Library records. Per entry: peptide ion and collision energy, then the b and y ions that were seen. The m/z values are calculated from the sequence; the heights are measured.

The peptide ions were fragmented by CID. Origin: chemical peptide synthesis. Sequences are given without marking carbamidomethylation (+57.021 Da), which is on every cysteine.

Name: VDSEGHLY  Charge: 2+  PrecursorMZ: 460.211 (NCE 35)
182.081/12 "y1"
215.103/41 "b2"
295.165/3 "y2"
302.135/5 "b3"
313.132/2 "b6++"
353.164/6 "y6++"
369.674/6 "b7++"
410.677/5 "y7++"
431.177/5 "b4"
432.224/3 "y3"
489.246/25 "y4"
618.288/9 "y5"
625.258/3 "b6"
705.320/100 "y6"
738.342/9 "b7"
820.347/16 "y7"

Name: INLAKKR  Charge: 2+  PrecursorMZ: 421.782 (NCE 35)
175.119/33 "y1"
228.134/62 "b2"
251.677/2 "y4++"
303.214/20 "y2"
308.219/29 "y5++"
334.726/5 "b6++"
341.218/24 "b3"
365.240/100 "y6++"
412.255/57 "b4"
431.309/26 "y3"
502.346/83 "y4"
540.350/4 "b5"
615.430/78 "y5"
668.445/19 "b6"
729.473/11 "y6"

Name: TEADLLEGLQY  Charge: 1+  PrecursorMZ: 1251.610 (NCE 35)
423.224/1 "y3"
530.246/2 "b5"
609.288/9 "y5"
643.330/9 "b6"
722.372/11 "y6"
772.372/22 "b7"
829.394/36 "b8"
835.456/7 "y7"
942.478/100 "b9"
950.483/4 "y8"
1021.520/6 "y9"
1070.536/74 "b10"

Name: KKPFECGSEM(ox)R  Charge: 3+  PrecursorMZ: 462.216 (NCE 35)
175.119/4 "y1"
251.163/2 "b4++"
257.197/4 "b2"
298.129/4 "y5++"
315.684/2 "b5++"
322.154/6 "y2"
378.144/17 "y6++"
395.699/11 "b6++"
424.210/9 "b7++"
442.665/4 "y7++"
451.197/100 "y3"
532.247/11 "b9++"
538.229/13 "y4"
564.726/33 "y9++"
595.250/30 "y5"
605.765/2 "b10++"
628.774/26 "y10++"
630.361/6 "b5"
755.281/7 "y6"

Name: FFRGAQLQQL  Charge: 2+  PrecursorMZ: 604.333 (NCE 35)
260.160/20 "y2"
295.144/4 "b2"
354.185/5 "b6++"
388.219/10 "y3"
410.727/4 "b7++"
451.245/19 "b3"
457.264/6 "y8++"
474.756/35 "b8++"
501.303/15 "y4"
508.267/5 "b4"
530.799/73 "y9++"
538.785/100 "b9++"
579.304/21 "b5"
629.362/8 "y5"
700.399/3 "y6"
707.362/46 "b6"
757.420/13 "y7"
820.446/57 "b7"
913.521/12 "y8"
948.505/87 "b8"
1060.590/2 "y9"
1076.564/2 "b9"

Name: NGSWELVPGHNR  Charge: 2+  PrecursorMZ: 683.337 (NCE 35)
289.162/1 "y2"
483.242/4 "y4"
539.259/2 "b10++"
554.288/5 "y9++"
574.226/2 "b5"
580.295/100 "y5"
597.804/2 "y10++"
626.315/2 "y11++"
687.310/1 "b6"
786.378/13 "b7"
792.448/11 "y7"
921.490/7 "y8"
1077.511/1 "b10"
1107.569/3 "y9"